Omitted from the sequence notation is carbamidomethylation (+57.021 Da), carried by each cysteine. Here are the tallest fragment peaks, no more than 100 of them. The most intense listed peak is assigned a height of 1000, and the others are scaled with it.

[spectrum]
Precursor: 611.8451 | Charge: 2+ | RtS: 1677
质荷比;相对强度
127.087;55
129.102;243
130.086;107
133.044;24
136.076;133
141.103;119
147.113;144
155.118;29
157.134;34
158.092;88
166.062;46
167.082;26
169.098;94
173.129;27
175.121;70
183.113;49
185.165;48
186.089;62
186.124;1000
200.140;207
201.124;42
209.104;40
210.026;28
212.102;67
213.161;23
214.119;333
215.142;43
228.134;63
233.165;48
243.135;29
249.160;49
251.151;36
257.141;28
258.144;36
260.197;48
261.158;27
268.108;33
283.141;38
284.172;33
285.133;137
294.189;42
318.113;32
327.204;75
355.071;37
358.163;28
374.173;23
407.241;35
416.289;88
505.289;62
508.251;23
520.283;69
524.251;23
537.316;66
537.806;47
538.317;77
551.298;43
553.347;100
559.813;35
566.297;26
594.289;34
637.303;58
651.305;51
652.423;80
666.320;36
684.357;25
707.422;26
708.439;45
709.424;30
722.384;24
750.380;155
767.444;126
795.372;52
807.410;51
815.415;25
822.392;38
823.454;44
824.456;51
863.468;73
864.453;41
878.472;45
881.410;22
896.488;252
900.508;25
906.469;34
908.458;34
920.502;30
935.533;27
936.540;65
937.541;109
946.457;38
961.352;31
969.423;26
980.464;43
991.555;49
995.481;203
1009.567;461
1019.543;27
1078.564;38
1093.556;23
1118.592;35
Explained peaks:
147.113,y1 +K
260.197,y2 +L
416.289,y4 +GV
553.347,y5 +H
767.444,y7 +DV
896.488,y8 +E
1009.567,y9 +L
505.289,y9 2+
214.119,b2 +NV
327.204,b3 +L
129.102,y1-H2O
130.086,y1-NH3
878.472,y8-H2O
991.555,y9-H2O
946.457,b9-NH3
186.124,a2
185.165,int. VL-CO
213.161,int. VL
243.135,int. LE
358.163,int. LED
407.241,int. HGVL
Best hit: NVLEDVHGVLK [0.99]
Formula: C54H91N15O17 | Monoisotopic mass: 1221.6717 Da | Matched intensity: 45% | Bonds covered: 7 of 10 | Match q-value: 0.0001

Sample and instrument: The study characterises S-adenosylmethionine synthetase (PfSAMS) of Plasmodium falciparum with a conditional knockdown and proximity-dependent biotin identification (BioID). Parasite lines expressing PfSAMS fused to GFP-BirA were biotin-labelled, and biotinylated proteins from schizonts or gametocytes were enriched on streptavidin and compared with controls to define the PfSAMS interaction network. Digestion of the proteins employed trypsin. These are HCD spectra.